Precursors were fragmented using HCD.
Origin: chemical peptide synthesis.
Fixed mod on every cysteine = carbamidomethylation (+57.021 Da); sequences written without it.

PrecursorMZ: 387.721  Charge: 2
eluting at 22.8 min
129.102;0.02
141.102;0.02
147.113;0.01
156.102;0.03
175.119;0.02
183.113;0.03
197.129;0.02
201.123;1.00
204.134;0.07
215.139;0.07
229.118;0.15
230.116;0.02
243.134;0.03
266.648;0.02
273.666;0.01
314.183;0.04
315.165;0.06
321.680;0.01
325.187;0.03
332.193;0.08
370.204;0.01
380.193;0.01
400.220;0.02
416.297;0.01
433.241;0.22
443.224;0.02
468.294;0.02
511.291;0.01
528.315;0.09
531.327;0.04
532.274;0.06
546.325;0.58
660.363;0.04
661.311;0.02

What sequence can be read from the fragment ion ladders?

Neutral mass 773.427 Da (precursor m/z 387.721, 2+).

The y series is read from the C-terminus and starts from water plus a proton (19.018):
y1 147.113: +128.095 = K
y2 204.134: +57.021 = G
y3 332.193: +128.059 = Q
y4 433.241: +101.048 = T
y5 546.325: +113.084 = L/I
Remaining mass between the last y ion and MH+: 228.11 = a gap that may be D + L/I, or E + V, or M + P (this step gives no order)

From these steps alone: (228.11 Da)LTQGK. Read L as L or I.

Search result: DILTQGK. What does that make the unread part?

The gap of 228.11 is DI, calculated 228.111.
Its calculated mass is 773.428 Da, and the precursor gives 773.427.

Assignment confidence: 99%
Interpreted peaks:
y(1)-H2O: 129.102
y(1): 147.113
internal LT-H2O: 197.129
a(2): 201.123
y(2): 204.134
internal LT: 215.139
b(2): 229.118
y(5)(2+): 273.666
y(3)-H2O: 314.183
y(3)-NH3: 315.165
y(3): 332.193
internal LTQG: 400.220
y(4): 433.241
y(5)-H2O: 528.315
y(5): 546.325